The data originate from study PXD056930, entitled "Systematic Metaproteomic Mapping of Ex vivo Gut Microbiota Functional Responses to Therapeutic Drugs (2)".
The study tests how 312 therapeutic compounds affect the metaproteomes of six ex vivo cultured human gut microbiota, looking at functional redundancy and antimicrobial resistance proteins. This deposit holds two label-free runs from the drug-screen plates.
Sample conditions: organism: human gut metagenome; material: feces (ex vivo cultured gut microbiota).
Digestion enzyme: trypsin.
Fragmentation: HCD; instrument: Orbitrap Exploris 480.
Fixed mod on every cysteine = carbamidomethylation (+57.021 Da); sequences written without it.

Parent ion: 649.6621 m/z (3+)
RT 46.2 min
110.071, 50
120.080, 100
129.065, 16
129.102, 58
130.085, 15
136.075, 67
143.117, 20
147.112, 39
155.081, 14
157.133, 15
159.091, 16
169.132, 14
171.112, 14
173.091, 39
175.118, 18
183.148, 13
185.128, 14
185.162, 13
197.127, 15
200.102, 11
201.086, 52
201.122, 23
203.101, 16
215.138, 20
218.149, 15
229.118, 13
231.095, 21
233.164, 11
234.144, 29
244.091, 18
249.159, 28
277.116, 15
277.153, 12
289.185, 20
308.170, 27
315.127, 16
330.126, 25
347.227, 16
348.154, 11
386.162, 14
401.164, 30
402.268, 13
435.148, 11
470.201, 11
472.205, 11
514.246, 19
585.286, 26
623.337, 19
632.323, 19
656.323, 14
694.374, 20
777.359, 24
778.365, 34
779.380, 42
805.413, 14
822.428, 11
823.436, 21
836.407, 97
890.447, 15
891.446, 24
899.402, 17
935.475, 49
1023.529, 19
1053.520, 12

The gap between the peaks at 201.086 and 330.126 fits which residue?
They sit 129.040 apart, and that matches glutamate (E) (residue mass 129.043).

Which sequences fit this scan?
AEEALAAGADIVGFDDLAAK, probability 99%

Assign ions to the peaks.
120.080 is immonium F, 836.407 is y8, 129.102 is y1-H2O, 201.086 is b2, 935.475 is y9, 779.380 is y7, 173.091 is a2, 147.112 is y1, 401.164 is b4, 585.286 is b6, 330.126 is b3, 201.122 is y2-NH3, 289.185 is y3, 514.246 is b5, 632.323 is y6, 244.091 is internal GAD, 899.402 is b10, 129.065 is internal AG, 315.127 is internal AGAD, 130.085 is y1-NH3, 218.149 is y2, 157.133 is internal AL-CO, 185.128 is internal AL, 656.323 is b7, 229.118 is internal DI, 402.268 is y4, 200.102 is internal AAG, 435.148 is internal GFDD

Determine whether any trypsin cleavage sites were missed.
No.

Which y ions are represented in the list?
y1, y2, y3, y4, y6, y7, y8 and y9.

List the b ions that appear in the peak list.
b2, b3, b4, b5, b6, b7 and b10.

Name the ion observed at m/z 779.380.
The ion observed at m/z 779.380 is y7. It represents the last 7 residues (FDDLAAK), charge 1+.